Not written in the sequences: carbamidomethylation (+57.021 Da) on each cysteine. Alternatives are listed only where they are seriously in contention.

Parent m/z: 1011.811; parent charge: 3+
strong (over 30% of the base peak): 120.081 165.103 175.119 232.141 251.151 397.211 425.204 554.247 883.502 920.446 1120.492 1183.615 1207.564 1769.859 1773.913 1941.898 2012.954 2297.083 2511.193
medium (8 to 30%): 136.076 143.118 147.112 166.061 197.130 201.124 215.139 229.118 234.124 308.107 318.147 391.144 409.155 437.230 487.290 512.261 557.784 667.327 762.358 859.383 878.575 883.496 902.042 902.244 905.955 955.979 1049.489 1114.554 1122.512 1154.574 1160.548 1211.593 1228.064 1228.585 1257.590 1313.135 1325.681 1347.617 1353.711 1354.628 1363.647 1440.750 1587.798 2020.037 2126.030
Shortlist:
1) FCTLGGTGNLAGDFVFFDVRPPSSGSN[Deamidated]GR, confident, 98%
PTMs: deamidation on N27 | Formula: C133H197N37O43S | Monoisotopic mass: 3032.4087 Da | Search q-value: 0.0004 | Protein: Translation initiation factor beta propellor-like domain-containing protein (Tb05.6E7.90, Q57UC1) | Protein positions: 359-387 | Species: Trypanosoma brucei | Measured neutral mass: 3032.411 Da
Fragment ions:
232.141	y(2)
120.081	F immonium
2012.954	y(19)
1941.898	y(18)
2297.083	y(22)
1769.859	y(16)
175.119	y(1)
308.107	b(2)
1228.585	b(23)++
1211.593	y(12)-H2O
557.784	y(11)++
1363.647	y(27)++
409.155	b(3)
391.144	b(3)-H2O
859.383	y(9)
1228.064	y(24)++
1114.554	y(11)
2126.030	y(20)
1313.135	y(26)++
762.358	y(14)++

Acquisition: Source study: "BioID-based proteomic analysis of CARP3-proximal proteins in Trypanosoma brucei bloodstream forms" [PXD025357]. Sample species: Trypanosoma brucei. Experimental condition: material: cells; time: bloodstream form. Protein cleavage by trypsin. The measurements were made on Q Exactive. Charge deconvolution was applied to those fragments whose charge was readable.